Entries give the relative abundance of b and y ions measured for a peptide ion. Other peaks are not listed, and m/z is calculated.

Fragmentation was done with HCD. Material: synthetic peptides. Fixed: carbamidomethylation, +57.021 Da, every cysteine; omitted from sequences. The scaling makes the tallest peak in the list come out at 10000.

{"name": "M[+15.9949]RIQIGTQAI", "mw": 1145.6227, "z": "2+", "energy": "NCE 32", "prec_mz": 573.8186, "moz": [132.102, 203.139, 304.144, 329.689, 331.198, 408.723, 417.228, 432.245, 472.753, 489.267, 508.271, 545.286, 602.351, 658.370, 715.392, 816.440, 944.498, 1015.535], "int": [7646, 7646, 1412, 1647, 941, 5767, 2354, 706, 2000, 235, 8115, 10000, 353, 9175, 6470, 5059, 5293, 5059], "annotation": ["y1", "y2", "b2", "b5++", "y3", "b7++", "b3", "y4", "b8++", "y5", "b9++", "b4", "y6", "b5", "b6", "b7", "b8", "b9"]}

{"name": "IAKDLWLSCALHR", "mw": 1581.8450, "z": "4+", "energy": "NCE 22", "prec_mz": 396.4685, "moz": [175.119, 185.128, 248.459, 248.653, 286.153, 312.178, 328.668, 348.180, 364.211, 372.185, 420.753, 425.262, 428.250, 428.727, 466.915, 490.594, 496.299, 521.766, 541.334, 578.308, 635.822, 656.330, 727.414, 743.362, 856.446], "int": [500, 400, 100, 200, 500, 1000, 1000, 200, 900, 5098, 300, 1000, 500, 5801, 1400, 10000, 1500, 1100, 600, 200, 2200, 1000, 1300, 1200, 200], "annotation": ["y1", "b2", "y6+++", "y4++", "y7+++", "y2", "y5++", "y8+++", "b6++", "y6++", "b7++", "y3", "b4", "y7++", "y11+++", "y12+++", "y4", "y8++", "b5", "y9++", "y10++", "y5", "b6", "y6", "y7"]}

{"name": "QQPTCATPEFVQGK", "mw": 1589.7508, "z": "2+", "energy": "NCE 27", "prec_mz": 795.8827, "moz": [147.113, 204.134, 257.124, 332.193, 354.177, 431.261, 455.225, 568.774, 619.298, 667.824, 686.293, 707.372, 731.853, 804.425, 905.473, 976.510, 1136.541, 1237.588, 1334.641], "int": [200, 1500, 5098, 1801, 200, 800, 400, 400, 200, 9199, 200, 200, 200, 7100, 3000, 2300, 2000, 900, 10000], "annotation": ["y1", "y2", "b2", "y3", "b3", "y4", "b4", "y10++", "y11++", "y12++", "b6", "y6", "y13++", "y7", "y8", "y9", "y10", "y11", "y12"]}

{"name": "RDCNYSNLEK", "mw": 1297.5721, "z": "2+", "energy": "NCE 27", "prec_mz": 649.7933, "moz": [147.113, 272.135, 276.155, 355.140, 389.239, 398.656, 455.677, 503.282, 512.219, 546.209, 576.741, 590.314, 709.272, 753.378, 796.304, 910.347, 1023.431, 1027.451, 1152.474], "int": [5801, 1200, 3999, 800, 1700, 600, 1100, 500, 2600, 1100, 400, 1000, 2500, 400, 2000, 7202, 6899, 800, 10000], "annotation": ["y1", "b2", "y2", "b5++", "y3", "b6++", "b7++", "y4", "b8++", "b4", "b9++", "y5", "b5", "y6", "b6", "b7", "b8", "y8", "b9"]}

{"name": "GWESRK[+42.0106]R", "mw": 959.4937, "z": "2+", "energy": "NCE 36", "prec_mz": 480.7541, "moz": [175.119, 244.108, 294.682, 345.224, 359.204, 452.243, 588.358, 616.284, 717.400, 786.389], "int": [4099, 10000, 6699, 1899, 800, 900, 300, 1000, 1000, 300], "annotation": ["y1", "b2", "y4++", "y2", "y5++", "y6++", "y4", "b5", "y5", "b6"]}